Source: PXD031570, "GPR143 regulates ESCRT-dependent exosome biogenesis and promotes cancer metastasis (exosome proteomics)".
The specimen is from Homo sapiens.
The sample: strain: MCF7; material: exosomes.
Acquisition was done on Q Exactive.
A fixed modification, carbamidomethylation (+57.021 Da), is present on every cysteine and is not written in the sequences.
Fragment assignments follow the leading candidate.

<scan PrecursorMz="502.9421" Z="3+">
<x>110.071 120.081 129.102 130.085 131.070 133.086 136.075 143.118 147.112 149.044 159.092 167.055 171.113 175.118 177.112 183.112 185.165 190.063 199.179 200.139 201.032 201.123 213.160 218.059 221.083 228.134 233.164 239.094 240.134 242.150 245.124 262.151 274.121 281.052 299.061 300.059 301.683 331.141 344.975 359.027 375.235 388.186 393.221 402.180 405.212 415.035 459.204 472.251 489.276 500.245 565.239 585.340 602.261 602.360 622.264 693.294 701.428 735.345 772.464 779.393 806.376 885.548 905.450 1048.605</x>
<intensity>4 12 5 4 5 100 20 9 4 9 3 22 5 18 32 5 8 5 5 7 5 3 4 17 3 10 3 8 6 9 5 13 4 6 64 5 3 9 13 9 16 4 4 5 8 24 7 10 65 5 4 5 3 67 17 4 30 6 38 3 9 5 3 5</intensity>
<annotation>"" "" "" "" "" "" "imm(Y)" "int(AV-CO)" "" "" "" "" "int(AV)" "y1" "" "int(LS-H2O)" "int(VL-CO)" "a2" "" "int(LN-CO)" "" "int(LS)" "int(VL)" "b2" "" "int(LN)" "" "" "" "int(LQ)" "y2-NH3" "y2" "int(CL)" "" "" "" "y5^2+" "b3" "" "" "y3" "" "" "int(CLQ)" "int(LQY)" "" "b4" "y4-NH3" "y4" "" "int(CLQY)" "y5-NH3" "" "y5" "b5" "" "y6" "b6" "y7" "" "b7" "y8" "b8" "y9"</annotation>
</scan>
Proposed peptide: GCLQYLAVLNLSR
Probability correct: 99%
Modified residues: only the fixed ones | Chemical formula: C66H111N19O19S | Calculated mass: 1505.8024 Da | Precursor error: +1.3 ppm | Backbone bonds with an ion: 11 of 12 | Source protein: F-actin-uncapping protein LRRC16A (CARMIL1, Q5VZK9) | Protein positions: 389-401 | Residues whose order the peaks leave open: G1-C2